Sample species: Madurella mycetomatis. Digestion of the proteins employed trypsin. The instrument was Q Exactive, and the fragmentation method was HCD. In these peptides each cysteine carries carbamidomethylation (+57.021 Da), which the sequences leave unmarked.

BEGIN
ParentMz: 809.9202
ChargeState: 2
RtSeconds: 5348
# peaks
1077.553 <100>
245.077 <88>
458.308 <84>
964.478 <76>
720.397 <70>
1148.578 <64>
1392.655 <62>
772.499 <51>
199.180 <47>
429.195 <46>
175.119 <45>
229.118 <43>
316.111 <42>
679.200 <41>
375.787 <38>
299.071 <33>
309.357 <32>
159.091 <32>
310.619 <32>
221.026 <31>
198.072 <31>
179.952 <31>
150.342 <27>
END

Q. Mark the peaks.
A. 175.119 y1 +R; 458.308 y4 +AVL; 720.397 y6 +FD; 964.478 y8 +DE; 1077.553 y9 +L; 1148.578 y10 +A; 1392.655 y12 +DE; 199.180 a2; 229.118 internal-LD; 245.077 internal-DE; 316.111 internal-DEA; 429.195 internal-LDEA

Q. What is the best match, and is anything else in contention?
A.
1. LLDEALDEFDAVLR - near certain, 99%